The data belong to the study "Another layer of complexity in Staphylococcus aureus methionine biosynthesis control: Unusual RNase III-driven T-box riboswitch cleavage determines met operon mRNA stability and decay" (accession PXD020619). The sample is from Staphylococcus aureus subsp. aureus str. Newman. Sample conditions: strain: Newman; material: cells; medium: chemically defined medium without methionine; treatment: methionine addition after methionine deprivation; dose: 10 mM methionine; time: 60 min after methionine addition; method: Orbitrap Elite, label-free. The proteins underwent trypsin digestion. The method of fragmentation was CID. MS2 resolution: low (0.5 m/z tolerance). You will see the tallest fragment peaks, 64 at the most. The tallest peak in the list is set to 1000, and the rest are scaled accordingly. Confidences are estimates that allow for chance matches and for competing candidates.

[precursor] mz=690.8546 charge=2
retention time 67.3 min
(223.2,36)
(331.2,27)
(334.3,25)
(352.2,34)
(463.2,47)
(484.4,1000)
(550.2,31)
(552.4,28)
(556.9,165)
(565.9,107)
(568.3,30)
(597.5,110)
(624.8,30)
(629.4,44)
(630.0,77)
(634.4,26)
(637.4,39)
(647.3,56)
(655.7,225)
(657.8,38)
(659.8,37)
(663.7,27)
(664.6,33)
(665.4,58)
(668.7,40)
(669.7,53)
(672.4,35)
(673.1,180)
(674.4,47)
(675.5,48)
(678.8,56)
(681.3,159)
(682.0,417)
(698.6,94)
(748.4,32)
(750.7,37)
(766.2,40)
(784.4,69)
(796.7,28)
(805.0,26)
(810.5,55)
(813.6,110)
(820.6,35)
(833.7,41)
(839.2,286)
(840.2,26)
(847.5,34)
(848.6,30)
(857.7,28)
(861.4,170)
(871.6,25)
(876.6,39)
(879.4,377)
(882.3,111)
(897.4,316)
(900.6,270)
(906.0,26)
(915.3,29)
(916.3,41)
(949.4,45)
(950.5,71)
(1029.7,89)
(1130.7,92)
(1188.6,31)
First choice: SYTESDTIPIVR
Estimated probability: 99%
PTMs: none
Precursor error: +1.0 ppm
Bond coverage: 7 of 11
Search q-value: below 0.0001
From protein: Phage anti-repressor protein (NWMN_0995, A0A0H3KC58)
Position in protein: 215-226
Organism: Staphylococcus aureus
Precursor neutral mass: 1379.695 Da
Stretches of unproven order: S1-Y2, P9-R12
Ions assigned:
* 484.4 = y4
* 597.5 = y5
* 698.6 = y6
* 813.6 = y7
* 900.6 = y8
* 1029.7 = y9
* 1130.7 = y10
* 565.9 = y10++
* 352.2 = b3
* 568.3 = b5
* 784.4 = b7
* 897.4 = b8
* 556.9 = y10-H2O++
* 334.3 = b3-H2O
* 463.2 = b4-H2O
* 665.4 = b6-H2O
* 1188.6 = b11-H2O
* 223.2 = a2
* 682.0 = parent-H2O++